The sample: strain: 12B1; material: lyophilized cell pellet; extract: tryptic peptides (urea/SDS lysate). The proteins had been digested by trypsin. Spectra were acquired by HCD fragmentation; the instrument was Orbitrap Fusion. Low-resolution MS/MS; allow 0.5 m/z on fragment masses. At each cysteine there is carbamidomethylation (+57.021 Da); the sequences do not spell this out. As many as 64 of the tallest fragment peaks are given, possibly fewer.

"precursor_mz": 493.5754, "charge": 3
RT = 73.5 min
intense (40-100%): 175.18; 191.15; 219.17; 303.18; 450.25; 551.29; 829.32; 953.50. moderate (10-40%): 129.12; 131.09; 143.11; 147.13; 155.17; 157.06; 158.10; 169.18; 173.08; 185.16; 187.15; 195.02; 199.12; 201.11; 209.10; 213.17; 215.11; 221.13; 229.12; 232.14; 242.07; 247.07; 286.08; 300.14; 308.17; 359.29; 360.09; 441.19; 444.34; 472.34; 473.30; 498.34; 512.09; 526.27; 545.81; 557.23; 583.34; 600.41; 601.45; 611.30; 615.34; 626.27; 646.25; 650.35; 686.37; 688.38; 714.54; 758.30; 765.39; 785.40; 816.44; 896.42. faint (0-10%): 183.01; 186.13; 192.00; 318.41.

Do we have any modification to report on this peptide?
No, there is none to report.

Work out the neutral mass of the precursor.
Mass (neutral) 1477.704 Da, computed as (m/z − 1.00728) × 3.

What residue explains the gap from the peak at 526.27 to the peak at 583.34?
Gap 57.07: glycine (G), residue mass 57.02.

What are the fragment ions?
m/z 175.18: y1
m/z 232.14: y2
m/z 303.18: y3
m/z 450.25: y4
m/z 551.29: y5
m/z 650.35: y6
m/z 765.39: y7
m/z 896.42: y8
m/z 953.50: y9
m/z 545.81: y10++
m/z 219.17: b2
m/z 526.27: b5
m/z 583.34: b6
m/z 829.32: b8
m/z 158.10: y1-NH3
m/z 215.11: y2-NH3
m/z 201.11: b2-H2O
m/z 300.14: b3-H2O
m/z 615.34: b12-H2O++
m/z 191.15: a2

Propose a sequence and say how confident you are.
AFVAHGMDVTFAGR [99%]